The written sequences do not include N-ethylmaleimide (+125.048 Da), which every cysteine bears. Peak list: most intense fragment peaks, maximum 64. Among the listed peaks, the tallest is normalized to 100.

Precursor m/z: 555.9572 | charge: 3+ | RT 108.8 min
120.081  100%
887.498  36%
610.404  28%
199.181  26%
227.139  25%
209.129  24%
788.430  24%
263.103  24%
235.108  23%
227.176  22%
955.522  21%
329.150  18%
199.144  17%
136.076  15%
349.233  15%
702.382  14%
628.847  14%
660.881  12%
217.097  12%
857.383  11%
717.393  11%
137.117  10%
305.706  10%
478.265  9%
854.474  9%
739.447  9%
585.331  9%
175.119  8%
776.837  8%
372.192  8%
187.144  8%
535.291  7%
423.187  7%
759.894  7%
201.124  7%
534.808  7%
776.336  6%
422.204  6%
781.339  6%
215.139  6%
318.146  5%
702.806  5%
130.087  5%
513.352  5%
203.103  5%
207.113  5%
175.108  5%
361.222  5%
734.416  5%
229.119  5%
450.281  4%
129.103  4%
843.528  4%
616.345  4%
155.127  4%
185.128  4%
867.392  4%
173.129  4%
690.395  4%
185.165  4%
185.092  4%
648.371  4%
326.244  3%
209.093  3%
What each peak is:
175.119 y1 +R
513.352 y4 +PLK
610.404 y5 +P
305.706 y5(2+)
739.447 y6 +E
854.474 y7 +N[+0.9840]
955.522 y8 +T
478.265 y8(2+)
534.808 y9(2+) +I
585.331 y10(2+) +T
628.847 y11(2+) +S
702.382 y12(2+) +F
759.894 y13(2+) +D
263.103 b2 +FD
361.222 y6-H2O(2+)
235.108 a2
187.144 internal TI-CO
215.139 internal TI
120.081 immonium F
Proposed sequence: FDFSTITN[+0.9840]EPPLKR, 99%
Molecular formula: C76H116N18O24 | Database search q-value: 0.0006 | Protein: Inositol-3-phosphate synthase (Inos, O97477) | Residues: 514-527 | Organism: Drosophila melanogaster | Neutral mass: 1664.850 Da | Order not shown by the fragments: P11-K13

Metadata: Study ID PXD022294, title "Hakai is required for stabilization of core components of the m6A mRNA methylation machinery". Sample: Drosophila melanogaster. The sample: strain: S2R+; material: cells; silac mix: Hakai knockdown (heavy) vs lacZ control knockdown (light), forward. The digesting enzyme was trypsin. Instrument: Q Exactive Plus (fragmentation by HCD).